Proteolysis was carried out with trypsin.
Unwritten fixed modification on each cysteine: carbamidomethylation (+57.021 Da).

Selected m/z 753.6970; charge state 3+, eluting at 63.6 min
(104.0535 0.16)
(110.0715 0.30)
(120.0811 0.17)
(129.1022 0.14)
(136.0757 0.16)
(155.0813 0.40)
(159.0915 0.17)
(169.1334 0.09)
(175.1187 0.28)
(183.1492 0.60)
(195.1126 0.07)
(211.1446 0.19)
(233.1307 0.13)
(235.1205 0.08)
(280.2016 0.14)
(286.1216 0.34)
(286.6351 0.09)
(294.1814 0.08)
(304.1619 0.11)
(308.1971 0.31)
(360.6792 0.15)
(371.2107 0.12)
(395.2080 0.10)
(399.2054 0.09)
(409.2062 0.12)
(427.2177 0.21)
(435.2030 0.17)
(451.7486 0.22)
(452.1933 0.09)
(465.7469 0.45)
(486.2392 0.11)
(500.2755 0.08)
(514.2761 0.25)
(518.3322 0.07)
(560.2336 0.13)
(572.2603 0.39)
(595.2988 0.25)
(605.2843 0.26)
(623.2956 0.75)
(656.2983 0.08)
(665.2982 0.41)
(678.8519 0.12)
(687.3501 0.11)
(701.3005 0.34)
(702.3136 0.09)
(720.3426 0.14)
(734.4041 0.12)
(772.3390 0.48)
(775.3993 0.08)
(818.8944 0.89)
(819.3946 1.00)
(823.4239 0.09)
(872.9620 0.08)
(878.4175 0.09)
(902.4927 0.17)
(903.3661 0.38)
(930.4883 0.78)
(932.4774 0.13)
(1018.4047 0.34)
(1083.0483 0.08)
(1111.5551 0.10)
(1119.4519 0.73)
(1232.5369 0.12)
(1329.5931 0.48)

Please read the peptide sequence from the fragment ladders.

The neutral mass of the precursor (m/z 753.6970, 3+) is 2258.069 Da.

y series, read from the C-terminus, beginning at water plus a proton (19.018):
y1 175.1187: +156.1009 = R
y2 304.1619: +129.0432 = E
y3 435.2030: +131.0411 = M
y4 572.2603: +137.0573 = H
y5 701.3005: +129.0402 = E
y6 772.3390: +71.0385 = A
y8 1018.4047: +246.0657 = perhaps D + M (order unknown)
y9 1119.4519: +101.0472 = T
y10 1232.5369: +113.0850 = L/I
y11 1329.5931: +97.0562 = P
Last y ion to whole peptide (MH+): 929.48 = residues not identified by this step

Series: b; read from: N-terminus; start: a proton (1.007):
b2 155.0813: +154.0740 = perhaps G + P (order unknown)
b3 286.1216: +131.0403 = M
b4 399.2054: +113.0838 = L/I
b5 486.2392: +87.0338 = S
b6 623.2956: +137.0564 = H
b7 720.3426: +97.0470 = P
b9 930.4883: +210.1457 = perhaps L/I + P (order unknown)

Together the steps give (154.0740 Da)MLSHP(210.1457 Da)PLT(246.0657 Da)AEHMER, with each open stretch written as its mass. L is written for L/I.

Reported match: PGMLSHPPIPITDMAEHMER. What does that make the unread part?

Gap 154.0740 -> PG (154.074)
Gap 210.1457 -> PI (210.137)
Gap 246.0657 -> DM (246.067)
The peptide's calculated mass is 2258.065 Da.

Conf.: 0.99
Interpreted peaks:
104.0535	immonium M
110.0715	immonium H
155.0813	b2
175.1187	y1
183.1492	int PI-CO
195.1126	int PP
211.1446	int PI
235.1205	int HP
286.1216	b3
286.6351	y4++
304.1619	y2
308.1971	int PPI
360.6792	b7++
371.2107	a4
399.2054	b4
409.2062	b8++
427.2177	int PITD
435.2030	y3
452.1933	y7++
465.7469	b9++
486.2392	b5
514.2761	b10++
518.3322	int PPIPI
560.2336	y9++
572.2603	y4
595.2988	a6
605.2843	b6-H2O
623.2956	b6
656.2983	y11-H2O++
665.2982	y11++
678.8519	b13++
701.3005	y5
720.3426	b7
772.3390	y6
818.8944	y14++
819.3946	y14++ iso1
878.4175	y15-H2O++
902.4927	a9
930.4883	b9
1018.4047	y8
1119.4519	y9
1232.5369	y10
1329.5931	y11